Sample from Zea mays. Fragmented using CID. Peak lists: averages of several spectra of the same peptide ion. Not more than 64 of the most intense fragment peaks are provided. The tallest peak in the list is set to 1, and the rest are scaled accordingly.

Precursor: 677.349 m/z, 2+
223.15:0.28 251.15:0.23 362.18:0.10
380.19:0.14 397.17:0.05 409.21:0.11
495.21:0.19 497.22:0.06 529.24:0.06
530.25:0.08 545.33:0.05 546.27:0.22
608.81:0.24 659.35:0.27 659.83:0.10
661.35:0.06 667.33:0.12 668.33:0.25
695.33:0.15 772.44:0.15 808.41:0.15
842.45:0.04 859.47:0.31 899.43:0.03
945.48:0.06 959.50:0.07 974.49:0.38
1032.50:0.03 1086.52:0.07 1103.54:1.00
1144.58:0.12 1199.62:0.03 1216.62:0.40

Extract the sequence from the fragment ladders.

Since the precursor at m/z 677.349 has charge 2+, its neutral mass is 1352.683 Da.

Start at 19.018 (water plus a proton) and follow the y series from the C-terminus:
y? 409.21: +390.19 = a gap, left open
y? 546.27: +137.06 = H
y? 659.35: +113.08 = L/I
y? 772.44: +113.09 = L/I
y? 859.47: +87.03 = S
y? 974.49: +115.02 = D
y? 1103.54: +129.05 = E
y? 1216.62: +113.08 = L/I
Beyond the last y ion, up to the whole peptide (MH+): 137.07 = H

b-ion series, N-terminus onward, starting at 1.007 (a proton):
b2 251.15: +250.14 = a gap that may be H + L/I (this step gives no order)
b3 380.19: +129.04 = E
b4 495.21: +115.02 = D
b6 695.33: +200.12 = a gap that may be L/I + S, or T + V (this step gives no order)
b7 808.41: +113.08 = L/I
b8 945.48: +137.07 = H
b9 1032.50: +87.02 = S
Final b -> MH+ less water: 303.18 = a gap that may be F + R (this step gives no order)

These steps get as far as HLEDSLLHS<303.18>, leaving the gaps open. I and L are not distinguished.

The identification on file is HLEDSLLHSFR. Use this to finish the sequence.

Gap 303.18 -> FR (303.170)
Total: 1352.684 Da calculated, 1352.683 Da from the precursor.

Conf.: near certain
Peak labels: 1103.54 (y9), 1216.62 (y10), 974.49 (y8), 859.47 (y7), 223.15 (a2), 659.35 (y5), 668.33 (precursor-H2O++), 608.81 (y10++), 251.15 (b2), 546.27 (y4), 495.21 (b4), 695.33 (b6), 808.41 (b7), 772.44 (y6), 380.19 (b3), 667.33 (a6), 409.21 (y3), 362.18 (b3-H2O), 1086.52 (y9-NH3), 945.48 (b8), 529.24 (y4-NH3), 842.45 (y7-NH3), 1032.50 (b9)